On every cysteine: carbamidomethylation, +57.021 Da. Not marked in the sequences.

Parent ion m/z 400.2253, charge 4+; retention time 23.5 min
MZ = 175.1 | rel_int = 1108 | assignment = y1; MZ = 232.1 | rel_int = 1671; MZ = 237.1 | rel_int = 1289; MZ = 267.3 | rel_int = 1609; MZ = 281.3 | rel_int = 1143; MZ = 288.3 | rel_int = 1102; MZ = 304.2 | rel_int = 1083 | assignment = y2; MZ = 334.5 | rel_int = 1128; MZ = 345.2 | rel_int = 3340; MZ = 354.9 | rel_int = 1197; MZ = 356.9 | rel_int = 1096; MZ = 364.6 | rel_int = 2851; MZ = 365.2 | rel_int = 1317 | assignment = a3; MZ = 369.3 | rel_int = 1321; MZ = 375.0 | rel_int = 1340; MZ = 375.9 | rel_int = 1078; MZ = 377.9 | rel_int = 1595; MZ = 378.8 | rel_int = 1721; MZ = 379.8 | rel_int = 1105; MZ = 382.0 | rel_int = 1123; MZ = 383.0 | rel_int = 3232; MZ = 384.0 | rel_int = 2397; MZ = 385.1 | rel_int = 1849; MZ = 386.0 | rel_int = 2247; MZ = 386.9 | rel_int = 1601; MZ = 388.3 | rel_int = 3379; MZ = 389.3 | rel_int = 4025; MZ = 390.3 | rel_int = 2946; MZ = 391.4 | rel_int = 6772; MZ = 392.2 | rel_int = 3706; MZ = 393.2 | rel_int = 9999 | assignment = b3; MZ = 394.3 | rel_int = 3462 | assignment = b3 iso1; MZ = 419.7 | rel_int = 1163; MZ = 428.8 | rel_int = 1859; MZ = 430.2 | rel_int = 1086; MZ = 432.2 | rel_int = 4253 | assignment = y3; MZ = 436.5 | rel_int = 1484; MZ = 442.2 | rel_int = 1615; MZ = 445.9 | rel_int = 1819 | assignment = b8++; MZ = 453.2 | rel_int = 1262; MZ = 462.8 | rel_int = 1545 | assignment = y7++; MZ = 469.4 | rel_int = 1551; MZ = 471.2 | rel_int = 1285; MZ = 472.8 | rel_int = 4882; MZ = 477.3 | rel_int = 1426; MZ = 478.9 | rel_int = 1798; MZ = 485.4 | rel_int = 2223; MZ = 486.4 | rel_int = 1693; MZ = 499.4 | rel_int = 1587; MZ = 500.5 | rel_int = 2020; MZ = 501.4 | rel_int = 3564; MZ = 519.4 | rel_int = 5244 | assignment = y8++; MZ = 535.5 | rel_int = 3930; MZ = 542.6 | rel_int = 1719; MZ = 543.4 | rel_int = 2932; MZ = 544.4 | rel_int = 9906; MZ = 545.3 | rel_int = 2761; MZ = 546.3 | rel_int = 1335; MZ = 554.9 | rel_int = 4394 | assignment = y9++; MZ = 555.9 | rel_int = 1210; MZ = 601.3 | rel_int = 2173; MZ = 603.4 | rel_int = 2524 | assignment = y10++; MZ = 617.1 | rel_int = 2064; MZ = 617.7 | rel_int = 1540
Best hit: RVHPALDTYIKER
Certainty: very strong
Modified residues: none
Chemical formula: C71H116N22O20
Matched intensity: 24%
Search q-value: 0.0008
Source protein: Testis-expressed protein 264 homolog (Tex264, E9Q137)
Residues: 150-162
Measured neutral mass: 1596.872 Da
Order taken from the database: R1-H3, D7-T8, Y9-I10

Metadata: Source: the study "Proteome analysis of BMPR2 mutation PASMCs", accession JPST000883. Origin (species): Mus musculus. Conditions of this sample: material: pulmonary artery smooth muscle cells; treatment: hypoxia. Peptides were produced with trypsin as the protease. For these measurements the instrument was Orbitrap Fusion ETD. Fragment masses are of low resolution, good to about 0.5 m/z.